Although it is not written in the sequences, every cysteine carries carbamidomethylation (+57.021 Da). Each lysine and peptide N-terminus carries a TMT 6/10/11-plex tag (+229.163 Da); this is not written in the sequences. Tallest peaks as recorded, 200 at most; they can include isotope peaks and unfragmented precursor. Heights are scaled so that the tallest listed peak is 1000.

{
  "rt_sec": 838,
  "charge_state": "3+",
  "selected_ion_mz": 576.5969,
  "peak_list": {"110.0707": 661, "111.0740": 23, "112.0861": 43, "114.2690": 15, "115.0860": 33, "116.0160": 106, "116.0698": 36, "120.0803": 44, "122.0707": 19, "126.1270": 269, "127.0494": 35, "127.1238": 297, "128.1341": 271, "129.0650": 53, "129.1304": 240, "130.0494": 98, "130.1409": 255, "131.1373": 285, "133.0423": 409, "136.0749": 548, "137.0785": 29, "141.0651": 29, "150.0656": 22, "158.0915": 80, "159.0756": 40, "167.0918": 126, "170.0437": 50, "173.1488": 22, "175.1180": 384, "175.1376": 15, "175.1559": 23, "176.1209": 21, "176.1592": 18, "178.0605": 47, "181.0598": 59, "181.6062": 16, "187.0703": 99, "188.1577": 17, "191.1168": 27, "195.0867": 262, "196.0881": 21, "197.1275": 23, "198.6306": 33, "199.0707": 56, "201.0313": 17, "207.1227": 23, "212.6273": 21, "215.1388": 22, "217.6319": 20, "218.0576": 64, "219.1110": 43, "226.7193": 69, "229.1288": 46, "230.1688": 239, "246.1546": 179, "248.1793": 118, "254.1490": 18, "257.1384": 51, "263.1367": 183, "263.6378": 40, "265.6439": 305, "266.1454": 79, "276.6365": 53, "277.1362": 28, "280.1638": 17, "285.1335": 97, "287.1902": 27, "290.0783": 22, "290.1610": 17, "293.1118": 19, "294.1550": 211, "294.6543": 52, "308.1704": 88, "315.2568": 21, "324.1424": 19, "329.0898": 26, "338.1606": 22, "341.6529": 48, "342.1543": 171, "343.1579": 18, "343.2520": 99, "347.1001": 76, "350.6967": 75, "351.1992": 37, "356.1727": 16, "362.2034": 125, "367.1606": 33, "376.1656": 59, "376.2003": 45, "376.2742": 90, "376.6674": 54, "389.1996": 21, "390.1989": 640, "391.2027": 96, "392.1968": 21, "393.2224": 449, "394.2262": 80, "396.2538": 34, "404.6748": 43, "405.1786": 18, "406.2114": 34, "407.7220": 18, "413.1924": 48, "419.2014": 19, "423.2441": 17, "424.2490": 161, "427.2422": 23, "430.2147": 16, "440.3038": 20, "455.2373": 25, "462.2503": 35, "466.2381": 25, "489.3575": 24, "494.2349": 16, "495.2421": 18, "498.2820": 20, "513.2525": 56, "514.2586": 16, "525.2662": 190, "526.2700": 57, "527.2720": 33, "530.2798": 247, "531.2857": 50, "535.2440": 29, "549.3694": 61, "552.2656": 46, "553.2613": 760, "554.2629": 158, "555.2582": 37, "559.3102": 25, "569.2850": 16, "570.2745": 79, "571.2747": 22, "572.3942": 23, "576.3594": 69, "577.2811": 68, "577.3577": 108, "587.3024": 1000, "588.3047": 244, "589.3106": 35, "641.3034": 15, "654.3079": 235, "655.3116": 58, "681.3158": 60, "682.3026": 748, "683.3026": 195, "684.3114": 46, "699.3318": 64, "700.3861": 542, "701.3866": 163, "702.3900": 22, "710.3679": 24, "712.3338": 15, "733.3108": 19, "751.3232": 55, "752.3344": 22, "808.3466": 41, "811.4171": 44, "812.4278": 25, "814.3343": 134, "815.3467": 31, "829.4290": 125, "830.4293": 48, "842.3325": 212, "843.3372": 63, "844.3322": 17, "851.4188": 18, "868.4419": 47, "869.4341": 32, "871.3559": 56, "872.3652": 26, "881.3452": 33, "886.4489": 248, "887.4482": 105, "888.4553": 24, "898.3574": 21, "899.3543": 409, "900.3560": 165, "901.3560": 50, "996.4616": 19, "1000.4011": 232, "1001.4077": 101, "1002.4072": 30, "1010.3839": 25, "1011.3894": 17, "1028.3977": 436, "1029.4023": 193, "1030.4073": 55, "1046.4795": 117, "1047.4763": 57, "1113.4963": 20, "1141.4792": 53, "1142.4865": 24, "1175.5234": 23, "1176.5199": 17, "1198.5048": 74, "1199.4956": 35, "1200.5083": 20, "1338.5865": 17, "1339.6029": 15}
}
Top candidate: CYECGELGHFAR
Confidence in the match: 99%
Modified residues: only the fixed ones; Elemental formula: C71[13C]4H111N20[15N]O22S2; Calculated mass: 1726.7759 Da; Mass error: -4.0 ppm; Explained intensity: 83%; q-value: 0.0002; Stretches of unproven order: none
What each peak is:
  587.3024 y5+
  553.2613 b2+
  682.3026 b3+
  110.0707 imm(H)
  390.1989 b1+
  136.0749 imm(Y)
  700.3861 y6+
  393.2224 y3+
  1028.3977 b6+
  899.3543 b5+
  133.0423 imm(C(cam))
  175.1180 y1+
  265.6439 y4++
  127.1238 reporter ion
  131.1373 reporter ion
  128.1341 reporter ion
  126.1270 reporter ion
  195.0867 int GH
  130.1409 reporter ion
  886.4489 y8+
  530.2798 y4+
  588.3047 y5+ iso1
  129.1304 reporter ion
  230.1688 whole tag
  654.3079 a3+
  1000.4011 a6+
  842.3325 b4+
  294.1550 y5++
  683.3026 b3+ iso1
  1029.4023 b6+ iso1
  525.2662 a2+
  246.1546 y2+
  342.1543 int GHF
  900.3560 b5+ iso1
  701.3866 y6+ iso1
  554.2629 b2+ iso1
  814.3343 a4+
  167.0918 int GH-CO
  362.2034 a1+
  829.4290 y7+
  1046.4795 y9+
  887.4482 y8+ iso1
  1001.4077 a6+ iso1
  187.0703 int GE
  285.1335 int HF
  391.2027 b1+ iso1
  308.1704 int LGH
  158.0915 y1-NH3+
  394.2262 y3+ iso1
  570.2745 y5-NH3+
  266.1454 y4++ iso1
  347.1001 int ECG
  350.6967 y6++
  1198.5048 b8+
  218.0576 int CG
  843.3372 b4+ iso1
  655.3116 a3+ iso1
  1047.4763 y9+ iso1
  526.2700 a2+ iso1
  513.2525 y4-NH3+
  871.3559 a5+
  1030.4073 b6+ iso2
  1141.4792 b7+
  294.6543 y5++ iso1
  257.1384 int HF-CO
  531.2857 y4+ iso1
  901.3560 b5+ iso2
  413.1924 int GHFA
  830.4293 y7+ iso1
  868.4419 y8-H2O+
  684.3114 b3+ iso2
  229.1288 y2-NH3+
  376.2003 y3-NH3+
  120.0803 imm(F)
  811.4171 y7-H2O+
  112.0861 imm(R-NH3)
  219.1110 int FA
  159.0756 int GE-CO
  351.1992 y6++ iso1
  555.2582 b2+ iso2
  1199.4956 b8+ iso1
  589.3106 y5+ iso2
  406.2114 y7-H2O++
  881.3452 b5-H2O+
  527.2720 a2+ iso2
  869.4341 y8-H2O+ iso1
  815.3467 a4+ iso1
  1002.4072 a6+ iso2
  137.0785 imm(Y) iso1
  191.1168 int FA-CO
  329.0898 int ECG-H2O
  872.3652 a5+ iso1
  812.4278 y7-H2O+ iso1
  455.2373 int LGHF
  1010.3839 b6-H2O+
  1142.4865 b7+ iso1
  888.4553 y8+ iso2
  1175.5234 y10+
  111.0740 imm(H) iso1
  571.2747 y5-NH3+ iso1
  290.0783 int EC
  702.3900 y6+ iso2
  196.0881 int GH iso1
  176.1209 y1+ iso1
  1200.5083 b8+ iso2
  1113.4963 a7+
  293.1118 int YE
  343.1579 int GHF iso1
  1011.3894 b6-H2O+ iso1
  1338.5865 y11+
  1176.5199 y10+ iso1
  844.3322 b4+ iso2
  514.2586 y4-NH3+ iso1
  356.1727 int HFA
  1339.6029 y11+ iso1

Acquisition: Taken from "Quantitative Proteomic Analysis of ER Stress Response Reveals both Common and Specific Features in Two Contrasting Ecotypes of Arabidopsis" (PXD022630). The analysed material came from Arabidopsis thaliana. Conditions of this sample: material: whole seedlings. The digest was prepared with trypsin. Instrument: Q Exactive, HCD.